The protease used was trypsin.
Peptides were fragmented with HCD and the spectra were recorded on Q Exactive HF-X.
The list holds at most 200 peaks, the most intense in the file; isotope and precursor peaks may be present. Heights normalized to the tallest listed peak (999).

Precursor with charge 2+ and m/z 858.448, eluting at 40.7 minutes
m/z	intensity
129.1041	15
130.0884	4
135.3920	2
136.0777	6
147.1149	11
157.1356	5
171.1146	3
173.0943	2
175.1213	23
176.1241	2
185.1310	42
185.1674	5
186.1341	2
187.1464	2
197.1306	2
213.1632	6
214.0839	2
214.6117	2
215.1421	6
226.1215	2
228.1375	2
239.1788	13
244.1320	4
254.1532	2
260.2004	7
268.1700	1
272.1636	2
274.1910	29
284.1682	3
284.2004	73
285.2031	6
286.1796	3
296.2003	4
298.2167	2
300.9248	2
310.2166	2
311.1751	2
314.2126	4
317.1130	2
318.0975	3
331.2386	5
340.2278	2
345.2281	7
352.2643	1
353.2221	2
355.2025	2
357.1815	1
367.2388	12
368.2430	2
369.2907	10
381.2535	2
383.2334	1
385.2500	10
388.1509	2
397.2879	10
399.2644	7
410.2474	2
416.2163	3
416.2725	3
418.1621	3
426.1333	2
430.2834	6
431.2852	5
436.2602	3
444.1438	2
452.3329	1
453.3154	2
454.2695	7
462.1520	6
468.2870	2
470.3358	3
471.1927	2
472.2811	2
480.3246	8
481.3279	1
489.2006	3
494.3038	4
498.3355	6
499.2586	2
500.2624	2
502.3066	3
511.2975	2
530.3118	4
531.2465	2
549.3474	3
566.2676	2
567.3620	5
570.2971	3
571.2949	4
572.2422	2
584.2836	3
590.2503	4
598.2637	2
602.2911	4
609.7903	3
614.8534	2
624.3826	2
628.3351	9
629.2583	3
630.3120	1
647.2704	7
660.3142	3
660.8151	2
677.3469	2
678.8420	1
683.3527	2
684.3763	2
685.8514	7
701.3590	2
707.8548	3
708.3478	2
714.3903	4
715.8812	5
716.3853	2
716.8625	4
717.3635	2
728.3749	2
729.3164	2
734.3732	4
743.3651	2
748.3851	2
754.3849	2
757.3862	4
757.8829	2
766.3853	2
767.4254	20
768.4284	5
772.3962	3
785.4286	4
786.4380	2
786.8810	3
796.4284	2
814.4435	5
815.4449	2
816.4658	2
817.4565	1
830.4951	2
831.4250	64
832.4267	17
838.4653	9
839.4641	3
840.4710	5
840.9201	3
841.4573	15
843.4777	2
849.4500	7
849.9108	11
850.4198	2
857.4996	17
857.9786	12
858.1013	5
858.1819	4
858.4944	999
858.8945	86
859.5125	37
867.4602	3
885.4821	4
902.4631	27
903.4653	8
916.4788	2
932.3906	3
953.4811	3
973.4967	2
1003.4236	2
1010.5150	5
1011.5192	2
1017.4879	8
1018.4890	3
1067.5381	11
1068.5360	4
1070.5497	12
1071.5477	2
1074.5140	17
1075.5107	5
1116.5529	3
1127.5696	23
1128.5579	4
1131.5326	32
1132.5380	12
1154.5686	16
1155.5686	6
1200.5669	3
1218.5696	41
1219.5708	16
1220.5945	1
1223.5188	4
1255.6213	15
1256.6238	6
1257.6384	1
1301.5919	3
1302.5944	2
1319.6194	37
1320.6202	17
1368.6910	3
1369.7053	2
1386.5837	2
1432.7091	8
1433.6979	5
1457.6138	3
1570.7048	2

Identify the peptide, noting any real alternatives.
{"IAVLTSGGDAPGM[Oxidation]NAAVR": "90%"}

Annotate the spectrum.
a2: 157.1356
int. AV: 171.1146
y1: 175.1213
y1 iso1: 176.1241
b2: 185.1310
int. VL-CO: 185.1674
b2 iso1: 186.1341
int. LT-CO: 187.1464
int. LT-H2O: 197.1306
int. VL: 213.1632
int. LT: 215.1421
int. APG: 226.1215
y2: 274.1910
b3: 284.2004
b3 iso1: 285.2031
int. VLT-H2O: 296.2003
int. VLT: 314.2126
int. SGGD: 317.1130
y3: 345.2281
a4: 369.2907
int. AVLT: 385.2500
b4: 397.2879
b5-H2O: 480.3246
b5-H2O iso1: 481.3279
b5: 498.3355
y5: 530.3118
y12++: 566.2676
b6-H2O: 567.3620
y13++: 609.7903
b7-H2O: 624.3826
y14++: 660.3142
y14++ iso1: 660.8151
y6: 677.3469
y15-H2O++: 707.8548
y15-NH3++: 708.3478
y15++: 716.8625
y15++ iso1: 717.3635
y7: 734.3732
y16-H2O++: 757.3862
y16-H2O++ iso1: 757.8829
y16++: 766.3853
y8-CH4SO: 767.4254
y8-CH4SO iso1: 768.4284
b9-H2O: 796.4284
b9: 814.4435
b9 iso1: 815.4449
y8: 831.4250
y8 iso1: 832.4267
y9-CH4SO: 838.4653
y9-CH4SO iso1: 839.4641
precursor-H2O++: 849.4500
b10: 885.4821
y9: 902.4631
y9 iso1: 903.4653
y11-CH4SO: 1010.5150
y11-CH4SO iso1: 1011.5192
y10: 1017.4879
y10 iso1: 1018.4890
y12-CH4SO: 1067.5381
y12-CH4SO iso1: 1068.5360
y11: 1074.5140
y11 iso1: 1075.5107
y12: 1131.5326
y12 iso1: 1132.5380
y13-CH4SO: 1154.5686
y13-CH4SO iso1: 1155.5686
y13-H2O: 1200.5669
y13: 1218.5696
y13 iso1: 1219.5708
y14-CH4SO: 1255.6213
y14-CH4SO iso1: 1256.6238
y14: 1319.6194
y14 iso1: 1320.6202
y15: 1432.7091
Another precursor seems to contribute: GSSDDKGPGMAGYYALK, 2+, precursor 858.91. Ions: y1 147.1149, y2 260.2004, y3 331.2386, b5 462.1520, y4 494.3038, b6 590.2503, b7 647.2704, y6 714.3903, y7 785.4286, b10 932.3906, y9 973.4967, b11 1003.4236, y10 1070.5497, y11 1127.5696, b13 1223.5188, b14 1386.5837, b15 1457.6138, b16 1570.7048